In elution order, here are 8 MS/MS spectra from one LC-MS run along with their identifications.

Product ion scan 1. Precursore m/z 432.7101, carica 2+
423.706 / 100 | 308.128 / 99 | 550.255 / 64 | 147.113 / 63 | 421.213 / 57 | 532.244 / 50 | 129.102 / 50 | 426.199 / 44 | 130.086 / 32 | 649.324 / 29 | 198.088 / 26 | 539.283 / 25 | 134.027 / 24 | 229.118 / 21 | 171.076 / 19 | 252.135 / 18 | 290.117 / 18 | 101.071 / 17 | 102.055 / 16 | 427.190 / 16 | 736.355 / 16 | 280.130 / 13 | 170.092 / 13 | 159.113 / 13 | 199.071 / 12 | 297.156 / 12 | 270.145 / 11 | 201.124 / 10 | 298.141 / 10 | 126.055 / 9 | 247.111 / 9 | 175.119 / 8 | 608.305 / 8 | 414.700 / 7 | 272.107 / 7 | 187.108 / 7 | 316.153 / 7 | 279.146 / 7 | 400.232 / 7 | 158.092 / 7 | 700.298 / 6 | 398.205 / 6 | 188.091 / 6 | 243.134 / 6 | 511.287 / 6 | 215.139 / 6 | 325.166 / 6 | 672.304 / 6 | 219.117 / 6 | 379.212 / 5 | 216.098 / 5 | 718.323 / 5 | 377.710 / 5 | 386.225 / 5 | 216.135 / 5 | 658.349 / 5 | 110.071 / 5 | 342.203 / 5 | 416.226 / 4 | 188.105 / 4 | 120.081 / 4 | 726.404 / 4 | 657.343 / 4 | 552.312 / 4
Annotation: 147.113 is y1 +K, 308.128 is y2 +C[+58.0055], 421.213 is y3 +L, 550.255 is y4 +E, 649.324 is y5 +V, 325.166 is y5++, 736.355 is y6 +S, 216.098 is b2 +QS, 129.102 is y1-H2O, 130.086 is y1-NH3, 290.117 is y2-H2O, 532.244 is y4-H2O, 198.088 is b2-H2O, 199.071 is b2-NH3, 297.156 is b3-H2O, 298.141 is b3-NH3, 426.199 is b4-H2O, 539.283 is b5-H2O, 700.298 is b6-H2O, 101.071 is a1, 188.105 is a2, 423.706 is parent-H2O++, 159.113 is int(SV-CO), 187.108 is int(SV), 201.124 is int(VE-CO), 215.139 is int(EL-CO), 229.118 is int(VE), 243.134 is int(EL), 316.153 is int(SVE), 342.203 is int(VEL), 102.055 is immonium E
Leading candidate: QSVELC[+58.0055]K
Estimated confidence: very likely, 90%
Also possible: none

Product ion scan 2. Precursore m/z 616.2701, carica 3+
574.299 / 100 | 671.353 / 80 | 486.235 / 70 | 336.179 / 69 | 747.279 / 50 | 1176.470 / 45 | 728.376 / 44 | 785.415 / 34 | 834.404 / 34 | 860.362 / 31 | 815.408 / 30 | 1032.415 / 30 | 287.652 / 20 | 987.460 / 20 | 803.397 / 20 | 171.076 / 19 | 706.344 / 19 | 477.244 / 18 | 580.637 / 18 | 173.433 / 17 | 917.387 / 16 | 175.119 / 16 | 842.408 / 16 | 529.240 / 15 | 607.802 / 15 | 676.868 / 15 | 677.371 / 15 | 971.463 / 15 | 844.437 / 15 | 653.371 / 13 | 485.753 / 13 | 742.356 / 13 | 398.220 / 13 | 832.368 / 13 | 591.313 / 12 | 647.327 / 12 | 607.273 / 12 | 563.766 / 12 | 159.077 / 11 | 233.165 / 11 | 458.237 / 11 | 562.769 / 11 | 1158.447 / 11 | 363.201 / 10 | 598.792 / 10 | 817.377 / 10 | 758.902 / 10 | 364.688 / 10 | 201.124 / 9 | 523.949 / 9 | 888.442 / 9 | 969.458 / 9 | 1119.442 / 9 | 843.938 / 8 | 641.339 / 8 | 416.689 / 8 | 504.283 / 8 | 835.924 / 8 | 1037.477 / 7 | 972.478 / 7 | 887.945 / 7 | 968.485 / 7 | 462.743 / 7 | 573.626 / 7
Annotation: 175.119 is y1 +R, 477.244 is y5, 574.299 is y6 +P, 287.652 is y6++, 671.353 is y7 +P, 336.179 is y7++, 728.376 is y8 +G, 364.688 is y8++, 815.408 is y9 +S, 987.460 is y11 +GD, 529.240 is b5, 747.279 is b7 +C[+58.0055]G, 860.362 is b8 +L, 917.387 is b9 +G, 1032.415 is b10 +D, 1119.442 is b11 +S, 1176.470 is b12 +G, 969.458 is y11-H2O, 1158.447 is b12-H2O, 832.368 is a8, 159.077 is int(GT)
Leading candidate: AREGDC[+58.0055]GLGDSGPPGTSGR
Estimated confidence: very likely, 90%
Also possible: none
Further peaks fit a co-eluting peptide: FLHQDIDSTR/2 at m/z 616.31, with 363.201 is y3, 398.220 is b3, 591.313 is y5, 706.344 is y6, 834.404 is y7, 971.463 is y8

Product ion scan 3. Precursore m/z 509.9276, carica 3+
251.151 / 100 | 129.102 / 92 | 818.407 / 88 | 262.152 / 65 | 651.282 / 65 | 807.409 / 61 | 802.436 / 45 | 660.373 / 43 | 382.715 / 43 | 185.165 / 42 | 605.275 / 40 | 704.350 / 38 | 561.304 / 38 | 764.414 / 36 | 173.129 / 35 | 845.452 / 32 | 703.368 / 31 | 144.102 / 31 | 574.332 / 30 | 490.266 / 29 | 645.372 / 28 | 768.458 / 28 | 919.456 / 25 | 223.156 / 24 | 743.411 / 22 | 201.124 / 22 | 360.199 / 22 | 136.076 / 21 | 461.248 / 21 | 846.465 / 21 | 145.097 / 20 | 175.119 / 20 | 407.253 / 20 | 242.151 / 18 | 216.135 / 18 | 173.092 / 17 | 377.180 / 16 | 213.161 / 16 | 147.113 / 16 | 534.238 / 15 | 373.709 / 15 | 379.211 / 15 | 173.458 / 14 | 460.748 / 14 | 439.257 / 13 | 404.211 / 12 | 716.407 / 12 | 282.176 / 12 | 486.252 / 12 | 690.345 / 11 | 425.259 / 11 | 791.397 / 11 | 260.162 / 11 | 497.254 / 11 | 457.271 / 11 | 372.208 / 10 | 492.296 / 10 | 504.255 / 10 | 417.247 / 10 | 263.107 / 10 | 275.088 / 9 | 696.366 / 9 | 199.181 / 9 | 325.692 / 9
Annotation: 175.119 is y1 +R, 262.152 is y2 +S, 377.180 is y3 +D, 490.266 is y4 +L, 651.282 is y5 +C[+58.0055], 407.253 is b3 +LRH, 282.176 is b5++ +VG, 325.692 is b6++ +S, 764.414 is b7 +N, 382.715 is b7++, 439.257 is b8++ +L, 373.709 is b7-H2O++, 504.255 is parent-NH3+++
Leading candidate: LRHVGSNLC[+58.0055]LDSR
Estimated confidence: very likely, 90%
Also possible: none

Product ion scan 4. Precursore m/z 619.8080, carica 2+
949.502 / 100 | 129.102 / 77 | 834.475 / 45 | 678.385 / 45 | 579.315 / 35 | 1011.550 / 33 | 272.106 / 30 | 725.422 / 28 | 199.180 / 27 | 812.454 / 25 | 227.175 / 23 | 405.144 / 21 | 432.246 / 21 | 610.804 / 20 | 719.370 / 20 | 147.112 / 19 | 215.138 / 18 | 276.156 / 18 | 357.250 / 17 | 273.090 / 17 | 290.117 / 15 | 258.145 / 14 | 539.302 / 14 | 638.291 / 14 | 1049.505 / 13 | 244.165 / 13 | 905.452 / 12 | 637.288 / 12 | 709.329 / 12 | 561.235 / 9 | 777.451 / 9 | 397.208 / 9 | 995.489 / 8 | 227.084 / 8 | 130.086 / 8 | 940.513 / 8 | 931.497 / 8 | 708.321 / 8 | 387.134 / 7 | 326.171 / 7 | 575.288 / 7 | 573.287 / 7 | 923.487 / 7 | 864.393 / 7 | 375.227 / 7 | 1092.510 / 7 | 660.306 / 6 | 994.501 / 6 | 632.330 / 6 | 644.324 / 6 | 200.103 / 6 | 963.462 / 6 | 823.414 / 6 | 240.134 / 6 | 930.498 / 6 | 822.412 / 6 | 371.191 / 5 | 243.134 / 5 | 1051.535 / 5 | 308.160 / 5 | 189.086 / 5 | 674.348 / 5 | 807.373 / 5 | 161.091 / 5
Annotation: 147.112 is y1 +K, 276.156 is y2 +E, 375.227 is y3 +V, 432.246 is y4 +G, 579.315 is y5 +F, 678.385 is y6 +V, 777.451 is y7 +V, 834.475 is y8 +G, 949.502 is y9 +D, 539.302 is y10++ +K, 290.117 is b2 +C[+58.0055]K, 405.144 is b3 +D, 561.235 is b5 +GV, 660.306 is b6 +V, 807.373 is b7 +F, 864.393 is b8 +G, 963.462 is b9 +V, 1092.510 is b10 +E, 129.102 is y1-H2O, 130.086 is y1-NH3, 258.145 is y2-H2O, 931.497 is y9-H2O, 272.106 is b2-H2O, 273.090 is b2-NH3, 387.134 is b3-H2O, 610.804 is parent-H2O++, 371.191 is int(DGVV)
Leading candidate: C[+58.0055]KDGVVFGVEK
Estimated confidence: very likely, 90%
Also possible: none

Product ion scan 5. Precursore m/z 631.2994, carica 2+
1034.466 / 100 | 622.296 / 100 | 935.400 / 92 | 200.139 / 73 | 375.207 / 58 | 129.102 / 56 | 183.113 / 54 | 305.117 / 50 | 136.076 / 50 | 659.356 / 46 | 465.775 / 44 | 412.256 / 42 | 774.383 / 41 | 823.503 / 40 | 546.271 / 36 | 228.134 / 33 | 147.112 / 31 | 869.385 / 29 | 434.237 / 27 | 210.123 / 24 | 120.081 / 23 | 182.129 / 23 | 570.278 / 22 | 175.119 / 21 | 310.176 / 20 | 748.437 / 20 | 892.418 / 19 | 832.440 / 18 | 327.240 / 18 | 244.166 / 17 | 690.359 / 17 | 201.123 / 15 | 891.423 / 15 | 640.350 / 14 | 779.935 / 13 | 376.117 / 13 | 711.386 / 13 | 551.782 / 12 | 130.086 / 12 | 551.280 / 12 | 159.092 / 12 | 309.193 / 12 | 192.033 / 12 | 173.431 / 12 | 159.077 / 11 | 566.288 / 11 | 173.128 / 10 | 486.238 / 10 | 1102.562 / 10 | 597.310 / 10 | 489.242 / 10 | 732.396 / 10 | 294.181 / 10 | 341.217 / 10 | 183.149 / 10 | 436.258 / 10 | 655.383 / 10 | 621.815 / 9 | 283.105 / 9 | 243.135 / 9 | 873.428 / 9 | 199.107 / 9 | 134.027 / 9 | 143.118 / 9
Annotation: 147.112 is y1 +K, 375.207 is y3 +PM, 546.271 is y5 +GN, 659.356 is y6 +L, 774.383 is y7 +D, 935.400 is y8 +C[+58.0055], 1034.466 is y9 +V, 228.134 is b2 +QV, 129.102 is y1-H2O, 130.086 is y1-NH3, 210.123 is b2-H2O, 309.193 is b3-H2O, 310.176 is b3-NH3, 869.385 is b8-H2O, 200.139 is a2, 622.296 is parent-H2O++, 376.117 is int(VC[+58.0055]D)
Leading candidate: QVVC[+58.0055]DLGNPMK
Estimated confidence: very likely, 90%
Also possible: none

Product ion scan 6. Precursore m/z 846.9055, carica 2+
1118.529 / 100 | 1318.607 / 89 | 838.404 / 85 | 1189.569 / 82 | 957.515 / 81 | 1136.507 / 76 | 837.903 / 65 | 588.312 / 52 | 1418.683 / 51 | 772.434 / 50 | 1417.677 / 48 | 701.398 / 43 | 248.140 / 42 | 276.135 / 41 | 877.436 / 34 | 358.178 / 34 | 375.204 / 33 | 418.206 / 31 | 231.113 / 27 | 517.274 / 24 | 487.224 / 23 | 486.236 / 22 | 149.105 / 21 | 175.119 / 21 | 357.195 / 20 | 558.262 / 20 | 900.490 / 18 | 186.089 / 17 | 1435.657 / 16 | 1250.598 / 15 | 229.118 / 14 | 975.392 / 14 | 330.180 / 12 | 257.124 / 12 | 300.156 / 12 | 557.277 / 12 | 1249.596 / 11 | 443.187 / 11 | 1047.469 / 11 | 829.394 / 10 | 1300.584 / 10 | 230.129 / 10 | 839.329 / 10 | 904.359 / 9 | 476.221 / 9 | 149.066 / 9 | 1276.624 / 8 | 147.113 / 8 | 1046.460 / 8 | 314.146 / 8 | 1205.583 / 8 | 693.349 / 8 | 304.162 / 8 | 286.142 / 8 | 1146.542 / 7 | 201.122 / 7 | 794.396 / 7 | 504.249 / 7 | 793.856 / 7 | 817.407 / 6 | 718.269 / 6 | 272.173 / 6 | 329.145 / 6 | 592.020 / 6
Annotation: 175.119 is y1 +R, 304.162 is y2 +E, 418.206 is y3 +N, 517.274 is y4 +V, 588.312 is y5 +A, 701.398 is y6 +L, 772.434 is y7 +A, 900.490 is y8 +Q, 957.515 is y9 +G, 1118.529 is y10 +C[+58.0055], 1189.569 is y11 +A, 1318.607 is y12 +E, 1417.677 is y13 +V, 276.135 is b2 +QF, 375.204 is b3 +V, 504.249 is b4 +E, 357.195 is b3-H2O, 358.178 is b3-NH3, 486.236 is b4-H2O, 487.224 is b4-NH3, 557.277 is b5-H2O, 558.262 is b5-NH3, 904.359 is b8-NH3, 975.392 is b9-NH3, 248.140 is a2, 837.903 is parent-H2O++, 186.089 is int(GQ), 201.122 is int(VE-CO), 229.118 is int(VE), 257.124 is int(GQA), 300.156 is int(VEA), 838.404 is parent-H2O++ M+1, 1418.683 is y13 M+1
Leading candidate: QFVEAC[+58.0055]GQALAVNER
Estimated confidence: very likely, 90%
Also possible: none

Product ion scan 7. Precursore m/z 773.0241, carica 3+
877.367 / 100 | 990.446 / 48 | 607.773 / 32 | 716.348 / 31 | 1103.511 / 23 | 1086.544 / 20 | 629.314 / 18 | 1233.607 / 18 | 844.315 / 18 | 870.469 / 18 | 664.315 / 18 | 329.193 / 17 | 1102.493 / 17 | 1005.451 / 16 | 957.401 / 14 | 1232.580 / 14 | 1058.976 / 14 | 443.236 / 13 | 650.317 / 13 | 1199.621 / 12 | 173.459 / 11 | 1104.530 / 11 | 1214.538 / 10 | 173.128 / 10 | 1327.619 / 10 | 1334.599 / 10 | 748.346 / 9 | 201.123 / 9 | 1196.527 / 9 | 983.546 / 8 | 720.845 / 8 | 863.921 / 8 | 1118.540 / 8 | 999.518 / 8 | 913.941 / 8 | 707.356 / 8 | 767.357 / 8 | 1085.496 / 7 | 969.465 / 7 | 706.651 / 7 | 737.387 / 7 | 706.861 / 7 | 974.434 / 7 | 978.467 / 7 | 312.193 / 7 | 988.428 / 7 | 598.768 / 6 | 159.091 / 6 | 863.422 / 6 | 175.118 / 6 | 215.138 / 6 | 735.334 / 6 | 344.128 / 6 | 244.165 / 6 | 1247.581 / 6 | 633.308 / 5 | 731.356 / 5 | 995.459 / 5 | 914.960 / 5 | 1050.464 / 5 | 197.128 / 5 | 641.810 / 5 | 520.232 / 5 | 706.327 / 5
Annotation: 175.118 is y1 +R, 329.193 is y3 +PG, 443.236 is y4 +N, 629.314 is y5 +W, 716.348 is y6 +S, 877.367 is y7 +C[+58.0055], 990.446 is y8 +I, 1232.580 is y10 +EI, 737.387 is y12++ +LK, 863.422 is y14++ +HD, 913.941 is y15++ +T, 978.467 is y16++ +E, 1058.976 is y17++ +C[+58.0055], 706.327 is y17+++, 1102.493 is y18++ +S, 735.334 is y18+++, 201.123 is b2 +LS, 844.315 is b7, 957.401 is b8 +L, 1085.496 is b9 +K, 1214.538 is b10 +E, 607.773 is b10++, 1327.619 is b11 +I, 664.315 is b11++, 969.465 is y16-H2O++, 1050.464 is y17-NH3++, 344.128 is b3-H2O, 1196.527 is b10-H2O, 598.768 is b10-H2O++, 173.128 is a2, 767.357 is parent-NH3+++, 159.091 is immonium W, 706.651 is y17+++ M+1, 863.921 is y14++ M+1
Leading candidate: LSC[+58.0055]ETHDLKEIIC[+58.0055]SWNPGR
Estimated confidence: very likely, 90%
Also possible: none
Further peaks fit a co-eluting peptide: IRELETQISELQEDLESER/3 at m/z 773.06, with 520.232 is y4, 748.346 is y6, 870.469 is b7, 983.546 is b8, 1005.451 is y8, 1118.540 is y9, 1199.621 is b10, 1247.581 is y10, 1334.599 is y11

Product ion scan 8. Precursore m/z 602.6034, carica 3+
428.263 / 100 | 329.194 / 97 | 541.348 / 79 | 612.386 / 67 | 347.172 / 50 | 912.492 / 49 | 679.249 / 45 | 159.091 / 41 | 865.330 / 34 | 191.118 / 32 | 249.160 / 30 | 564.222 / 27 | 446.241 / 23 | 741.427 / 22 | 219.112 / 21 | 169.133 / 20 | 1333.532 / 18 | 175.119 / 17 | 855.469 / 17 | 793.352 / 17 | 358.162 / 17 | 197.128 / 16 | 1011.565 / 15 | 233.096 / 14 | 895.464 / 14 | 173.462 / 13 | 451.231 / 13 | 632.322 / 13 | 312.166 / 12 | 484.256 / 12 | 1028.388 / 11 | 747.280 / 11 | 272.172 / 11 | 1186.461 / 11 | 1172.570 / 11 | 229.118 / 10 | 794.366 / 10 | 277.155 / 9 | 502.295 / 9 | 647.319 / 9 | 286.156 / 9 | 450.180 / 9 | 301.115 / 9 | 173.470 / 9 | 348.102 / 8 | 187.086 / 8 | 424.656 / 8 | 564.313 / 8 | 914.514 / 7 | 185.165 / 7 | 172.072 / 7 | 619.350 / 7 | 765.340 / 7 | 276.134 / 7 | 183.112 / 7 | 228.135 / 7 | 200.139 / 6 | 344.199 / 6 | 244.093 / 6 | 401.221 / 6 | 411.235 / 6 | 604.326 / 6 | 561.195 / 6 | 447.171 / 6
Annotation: 175.119 is y1 +R, 450.180 is y3 +C[+58.0055]N, 564.222 is y4 +N, 679.249 is y5 +D, 865.330 is y6 +W, 1028.388 is y7 +Y, 1186.461 is y9 +GT, 1333.532 is y10 +F, 765.340 is y12++ +PV, 277.155 is b2 +IY, 424.656 is y6-NH3++, 249.160 is a2, 344.199 is int(PVF), 401.221 is int(PVFG), 159.091 is immonium W
Leading candidate: IYPVFGTYWDNC[+58.0055]NR
Estimated confidence: very likely, 90%
Also possible: none

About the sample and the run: organism=Mus musculus. EVs from digested placenta isolated by size exclusion chromatography; proteins stacked in SDS-PAGE gel band, reduced, alkylated, trypsin digested; nanoLC EASY-Spray C18, 3 h gradient, Orbitrap Fusion, HCD. Recorded for this sample: material: placental extracellular vesicles; time: embryonic day 10.5; extract: size exclusion chromatography EVs, gel band. Digestion protease: trypsin. What were the spectra measured on? Orbitrap Fusion.